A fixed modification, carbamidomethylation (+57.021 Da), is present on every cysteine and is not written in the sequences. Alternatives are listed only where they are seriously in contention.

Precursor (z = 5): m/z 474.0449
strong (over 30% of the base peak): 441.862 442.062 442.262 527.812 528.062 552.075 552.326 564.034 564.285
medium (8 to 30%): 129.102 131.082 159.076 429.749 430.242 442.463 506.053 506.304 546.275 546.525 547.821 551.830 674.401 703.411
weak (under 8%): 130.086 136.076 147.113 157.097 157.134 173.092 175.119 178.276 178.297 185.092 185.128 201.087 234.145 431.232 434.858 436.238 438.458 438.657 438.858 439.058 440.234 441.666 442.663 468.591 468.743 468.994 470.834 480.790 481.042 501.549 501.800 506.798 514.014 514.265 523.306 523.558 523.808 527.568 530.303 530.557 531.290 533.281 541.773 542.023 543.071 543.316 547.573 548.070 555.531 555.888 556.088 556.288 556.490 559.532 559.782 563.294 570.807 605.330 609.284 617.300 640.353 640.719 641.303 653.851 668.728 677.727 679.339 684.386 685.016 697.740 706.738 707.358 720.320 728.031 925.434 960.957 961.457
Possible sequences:
  LAEERPEKGSEQERPPEAVSK [90%]
Modified residues: none
Calculated mass: 2365.1874 Da
Matched intensity: 11%
Cleavages seen: 7 of 20
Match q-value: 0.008
From protein: Nuclear speckle splicing regulatory protein 1 (Nsrp1, Q5NCR9)
Stretches of unproven order: L1-A2, E4-K8, G9-E11, Q12-E13, R14-V19
Annotated peaks:
m/z 147.113: y1
m/z 234.145: y2
m/z 442.262: y8^2
m/z 570.807: y10^2
m/z 707.358: y13^2
m/z 685.016: y18^3
m/z 728.031: y19^3
m/z 185.128: b2
m/z 129.102: y1-18
m/z 130.086: y1-17
m/z 679.339: b6-17
m/z 468.743: b8-17^2
m/z 157.134: a2

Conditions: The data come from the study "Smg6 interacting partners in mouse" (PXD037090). Origin (species): Mus musculus. Sample details: material: chromatoid body from testis; genotype: control (Smg6 floxed, Ngn3-Cre negative); extract: DDX4 immunoprecipitation (chromatoid body isolation). Digestion was done with trypsin. Spectra were acquired by HCD fragmentation; the instrument was LTQ Orbitrap Elite.